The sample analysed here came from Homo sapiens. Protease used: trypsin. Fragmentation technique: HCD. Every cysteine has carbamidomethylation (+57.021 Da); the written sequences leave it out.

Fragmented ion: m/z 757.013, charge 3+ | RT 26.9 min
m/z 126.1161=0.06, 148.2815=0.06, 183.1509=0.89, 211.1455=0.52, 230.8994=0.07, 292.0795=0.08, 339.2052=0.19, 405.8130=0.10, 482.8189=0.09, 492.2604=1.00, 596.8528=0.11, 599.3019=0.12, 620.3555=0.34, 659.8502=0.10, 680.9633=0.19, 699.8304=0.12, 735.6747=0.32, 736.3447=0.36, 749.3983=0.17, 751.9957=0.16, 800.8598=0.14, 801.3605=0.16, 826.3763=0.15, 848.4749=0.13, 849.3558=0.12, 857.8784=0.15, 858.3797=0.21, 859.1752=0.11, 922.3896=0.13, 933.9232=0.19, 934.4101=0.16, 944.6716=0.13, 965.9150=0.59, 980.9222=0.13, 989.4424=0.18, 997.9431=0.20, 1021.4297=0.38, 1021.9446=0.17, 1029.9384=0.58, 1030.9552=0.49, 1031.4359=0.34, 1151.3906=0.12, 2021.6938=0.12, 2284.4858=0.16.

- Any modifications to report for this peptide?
  Yes, as follows: oxidation on M13.

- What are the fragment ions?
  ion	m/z
y4	492.2604
y5 +K	620.3555
y6 +E	749.3983
y7 +V	848.4749
y12²⁺	699.8304
y14²⁺ +SD	800.8598
y15²⁺ +N	857.8784
y16²⁺ +E	922.3896
y17²⁺ +S	965.9150
y18²⁺ +Q	1029.9384
b2 +PI	211.1455
b3 +Q	339.2052
y15-NH3²⁺	849.3558
y18-CH4SO²⁺	997.9431
y18-NH3²⁺	1021.4297
a2	183.1509
precursor-CH4SO³⁺	735.6747
y14²⁺+i	801.3605
y15²⁺+i	858.3797

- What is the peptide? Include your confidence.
  PIQSENSDSDSNM[+15.9949]VEKPYGR 99%

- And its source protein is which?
  Ankyrin repeat domain-containing protein 12 (ANKRD12, Q6UB98), residues 9 to 28.